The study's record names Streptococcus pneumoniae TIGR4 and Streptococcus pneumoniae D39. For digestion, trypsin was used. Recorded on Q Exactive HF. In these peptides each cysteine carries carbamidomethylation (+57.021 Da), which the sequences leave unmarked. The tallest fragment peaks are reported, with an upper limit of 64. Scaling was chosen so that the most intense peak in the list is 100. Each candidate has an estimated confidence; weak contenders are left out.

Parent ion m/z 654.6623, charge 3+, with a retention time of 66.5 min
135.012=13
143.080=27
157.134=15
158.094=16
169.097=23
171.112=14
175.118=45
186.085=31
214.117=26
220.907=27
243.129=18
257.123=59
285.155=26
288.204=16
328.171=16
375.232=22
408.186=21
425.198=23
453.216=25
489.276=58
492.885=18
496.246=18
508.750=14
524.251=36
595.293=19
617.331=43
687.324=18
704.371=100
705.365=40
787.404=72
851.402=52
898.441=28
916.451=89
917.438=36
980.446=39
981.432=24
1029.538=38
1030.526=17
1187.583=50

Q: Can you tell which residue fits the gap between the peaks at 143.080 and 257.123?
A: The interval measures 114.043 and matches asparagine (N), residue mass 114.043.

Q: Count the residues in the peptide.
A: A total of 20 residues.

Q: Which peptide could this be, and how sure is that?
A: AANAGGVAVSALEM(+15.99)SQNSLR - confident

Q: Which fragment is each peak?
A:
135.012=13 n/a
143.080=27 b2
157.134=15 n/a
158.094=16 y1-NH3
169.097=23 n/a
171.112=14 int VA
175.118=45 y1
186.085=31 int AN
214.117=26 int GGV
220.907=27 n/a
243.129=18 n/a
257.123=59 b3
285.155=26 int AGGV
288.204=16 y2
328.171=16 n/a
375.232=22 y3
408.186=21 n/a
425.198=23 n/a
453.216=25 n/a
489.276=58 y4
492.885=18 n/a
496.246=18 n/a
508.750=14 n/a
524.251=36 b7-NH3
595.293=19 b8-NH3
617.331=43 y5
687.324=18 n/a
704.371=100 y6
705.365=40 n/a
787.404=72 y7-CH4SO
851.402=52 y7
898.441=28 n/a
916.451=89 n/a
917.438=36 n/a
980.446=39 y8
981.432=24 n/a
1029.538=38 n/a
1030.526=17 n/a
1187.583=50 n/a